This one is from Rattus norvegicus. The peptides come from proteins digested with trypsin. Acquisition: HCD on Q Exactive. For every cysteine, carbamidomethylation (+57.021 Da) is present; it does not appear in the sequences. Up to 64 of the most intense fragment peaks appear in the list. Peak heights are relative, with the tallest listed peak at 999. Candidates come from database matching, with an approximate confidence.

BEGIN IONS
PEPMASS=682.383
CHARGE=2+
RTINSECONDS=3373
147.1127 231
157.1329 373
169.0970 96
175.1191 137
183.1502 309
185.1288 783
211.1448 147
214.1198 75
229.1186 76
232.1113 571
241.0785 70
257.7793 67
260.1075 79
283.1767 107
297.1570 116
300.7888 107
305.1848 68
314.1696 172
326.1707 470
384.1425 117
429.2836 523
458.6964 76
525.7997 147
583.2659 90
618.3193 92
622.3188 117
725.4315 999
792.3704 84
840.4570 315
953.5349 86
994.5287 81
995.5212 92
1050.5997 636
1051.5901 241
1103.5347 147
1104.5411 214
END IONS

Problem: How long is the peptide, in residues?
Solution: The peptide is 13 residues long.

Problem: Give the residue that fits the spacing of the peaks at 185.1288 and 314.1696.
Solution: With a residue mass of 129.0426, glutamate (E) matches the gap of 129.0408.

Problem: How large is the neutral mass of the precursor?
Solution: 1362.751 Da = 2 × (m/z − 1.00728).

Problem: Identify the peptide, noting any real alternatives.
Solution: LAEPLDPAQPGKK, probability 0.99

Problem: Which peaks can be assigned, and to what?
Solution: 147.1127 is y1, 429.2836 is y4, 725.4315 is y7, 840.4570 is y8, 953.5349 is y9, 1050.5997 is y10, 525.7997 is y10(2+), 185.1288 is b2, 314.1696 is b3, 157.1329 is a2, 169.0970 is PA internal, 183.1502 is PL-28 internal, 211.1448 is PL internal, 229.1186 is LD internal, 283.1767 is PGK internal, 297.1570 is PAQ internal, 326.1707 is PLD internal, 622.3188 is PLDPAQ internal

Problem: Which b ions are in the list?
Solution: b2 and b3.